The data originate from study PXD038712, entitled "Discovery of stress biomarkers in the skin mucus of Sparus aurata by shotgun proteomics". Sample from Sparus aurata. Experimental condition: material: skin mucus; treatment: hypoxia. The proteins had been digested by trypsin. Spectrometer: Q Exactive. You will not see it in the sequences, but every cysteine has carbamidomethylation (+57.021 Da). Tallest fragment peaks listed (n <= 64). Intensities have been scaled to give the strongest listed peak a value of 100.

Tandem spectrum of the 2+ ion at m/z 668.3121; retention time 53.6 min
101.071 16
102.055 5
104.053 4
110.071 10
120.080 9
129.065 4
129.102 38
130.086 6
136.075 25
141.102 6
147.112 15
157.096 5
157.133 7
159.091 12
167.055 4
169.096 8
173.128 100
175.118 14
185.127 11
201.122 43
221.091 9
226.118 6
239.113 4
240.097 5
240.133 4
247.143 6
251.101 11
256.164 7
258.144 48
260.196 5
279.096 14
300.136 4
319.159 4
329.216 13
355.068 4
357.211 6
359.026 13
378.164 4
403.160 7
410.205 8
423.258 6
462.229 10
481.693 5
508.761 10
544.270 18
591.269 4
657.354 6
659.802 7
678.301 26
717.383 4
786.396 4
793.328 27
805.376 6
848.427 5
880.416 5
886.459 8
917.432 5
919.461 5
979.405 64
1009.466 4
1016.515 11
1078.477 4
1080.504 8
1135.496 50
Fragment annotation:
mz,ion
102.055,imm(E)
129.102,int VG-CO
157.096,int VG
159.091,imm(W)
173.128,a2
175.118,y1
201.122,b2
240.133,b3-H2O
256.164,int VGV
258.144,b3
329.216,a4
357.211,b4
462.229,y4
481.693,y8-NH3(2+)
591.269,y5
659.802,precursor-NH3(2+)
678.301,y6
793.328,y7
979.405,y8
1078.477,y9
1135.496,y10
Top candidate: TVGVWDSETGER
Assignment confidence: almost certain, 99%
Elemental formula: C56H86N16O22
Monoisotopic mass: 1334.6103 Da
Share of listed intensity explained: 60%
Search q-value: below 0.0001
Protein: U5 small nuclear ribonucleoprotein 40 kDa protein (SNRNP40, A0A671U937)
Measured neutral mass: 1334.610 Da
Order not fixed by the main ion series: T1-V2, T9-E11
Likely also present: YGVPAMVQSQQK (2+), giving y1 147.112, b2 221.091, y6 717.383, y7 848.427, y8 919.461, y9 1016.515